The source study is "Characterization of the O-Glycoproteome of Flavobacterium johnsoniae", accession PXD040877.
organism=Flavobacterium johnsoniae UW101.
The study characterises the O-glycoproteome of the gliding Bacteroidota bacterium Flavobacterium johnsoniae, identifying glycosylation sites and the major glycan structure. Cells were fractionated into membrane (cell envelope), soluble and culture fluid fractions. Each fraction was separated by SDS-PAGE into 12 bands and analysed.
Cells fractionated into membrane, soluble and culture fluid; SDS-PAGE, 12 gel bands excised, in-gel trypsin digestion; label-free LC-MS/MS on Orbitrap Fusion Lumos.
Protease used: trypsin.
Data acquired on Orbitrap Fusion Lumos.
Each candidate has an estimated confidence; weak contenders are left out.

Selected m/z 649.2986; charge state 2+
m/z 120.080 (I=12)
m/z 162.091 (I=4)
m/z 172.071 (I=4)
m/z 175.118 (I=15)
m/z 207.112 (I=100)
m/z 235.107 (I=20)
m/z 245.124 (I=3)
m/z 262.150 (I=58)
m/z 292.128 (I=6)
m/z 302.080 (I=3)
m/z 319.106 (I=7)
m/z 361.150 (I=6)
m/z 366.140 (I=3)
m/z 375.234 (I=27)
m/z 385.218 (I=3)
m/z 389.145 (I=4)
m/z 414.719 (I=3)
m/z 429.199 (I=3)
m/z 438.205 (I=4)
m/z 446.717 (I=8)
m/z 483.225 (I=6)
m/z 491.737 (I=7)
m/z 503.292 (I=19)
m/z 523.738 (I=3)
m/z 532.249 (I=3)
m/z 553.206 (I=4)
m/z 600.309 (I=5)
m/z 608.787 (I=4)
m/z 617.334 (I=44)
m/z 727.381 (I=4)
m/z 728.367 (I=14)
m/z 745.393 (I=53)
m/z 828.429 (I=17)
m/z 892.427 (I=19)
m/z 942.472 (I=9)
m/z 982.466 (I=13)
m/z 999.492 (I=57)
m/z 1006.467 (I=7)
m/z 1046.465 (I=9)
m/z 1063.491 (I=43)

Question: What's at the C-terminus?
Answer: Arginine, written R.

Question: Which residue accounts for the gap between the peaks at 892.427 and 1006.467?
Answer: It works out to 114.040, which fits asparagine (N) (residue mass 114.043).

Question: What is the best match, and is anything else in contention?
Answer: SFGNM(+15.99)QNQISR [very high]

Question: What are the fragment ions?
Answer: 207.112 [a2+] | 262.150 [y2+] | 999.492 [y9-CH4SO+] | 745.393 [y6+] | 617.334 [y5+] | 1063.491 [y9+] | 375.234 [y3+] | 235.107 [b2+] | 503.292 [y4+] | 892.427 [y7+] | 828.429 [y7-CH4SO+] | 175.118 [y1+] | 728.367 [y6-NH3+] | 120.080 [immonium F] | 1046.465 [y9-NH3+] | 942.472 [y8-CH4SO+] | 446.717 [y7++] | 1006.467 [y8+] | 319.106 [int(GNM(+15.99))] | 292.128 [b3+] | 600.309 [y5-NH3+] | 553.206 [b5+] | 727.381 [y6-H2O+] | 172.071 [int(GN)] | 389.145 [b4-NH3+] | 438.205 [y7-NH3++] | 523.738 [y9-NH3++] | 245.124 [y2-NH3+] | 532.249 [y9++] | 414.719 [y7-CH4SO++]

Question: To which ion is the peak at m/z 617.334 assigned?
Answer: The peak at m/z 617.334 is the ion y5+, which here means the last 5 residues (NQISR), charge 1+.

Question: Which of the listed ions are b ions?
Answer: b2, b3 and b5.

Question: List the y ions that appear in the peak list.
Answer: y1, y2, y3, y4, y5, y6, y7, y8 and y9.